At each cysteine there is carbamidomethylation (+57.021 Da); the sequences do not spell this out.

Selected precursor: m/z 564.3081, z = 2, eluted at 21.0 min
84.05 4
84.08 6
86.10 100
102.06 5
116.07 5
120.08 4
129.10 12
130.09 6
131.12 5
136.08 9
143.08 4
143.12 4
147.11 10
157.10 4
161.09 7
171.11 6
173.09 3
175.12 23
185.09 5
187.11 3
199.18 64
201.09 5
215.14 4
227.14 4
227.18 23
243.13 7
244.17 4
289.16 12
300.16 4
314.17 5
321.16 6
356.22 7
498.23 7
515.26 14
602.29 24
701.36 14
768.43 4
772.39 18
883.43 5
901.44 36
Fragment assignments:
175.12 y1 +R
289.16 y2 +N
515.26 y4 +PE
602.29 y5 +S
701.36 y6 +V
772.39 y7 +A
901.44 y8 +E
227.18 b2 +II
356.22 b3 +E
498.23 y4-NH3
883.43 y8-H2O
199.18 a2
143.12 internal AV-CO
157.10 internal SP-CO
171.11 internal AV
173.09 internal EA-CO
185.09 internal SP
187.11 internal VS
201.09 internal EA
215.14 internal IE-CO
243.13 internal IE
300.16 internal EAV
84.05 immonium E-H2O
86.10 immonium L/I
102.06 immonium E
Candidate peptides:
- IIEAVSPENR - confident, 99%
Formula: C48H82N14O17
Calculated mass: 1126.5982 Da
Precursor error: +3.0 ppm
Backbone bonds with an ion: 7 of 9
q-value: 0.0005
Source protein: Ubiquitin carboxyl-terminal hydrolase (MINDY1, A0ABI8A3G4)
Position in protein: 14-23
Taxon: Felis catus
Measured neutral mass: 1126.602 Da
Order not fixed by the main ion series: P7-E8

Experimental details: The sample comes from Felis catus. Recorded for this sample: material: brain tissue; health: healthy. Peptides were produced with trypsin as the protease. Which instrument and fragmentation? Q Exactive HF and HCD.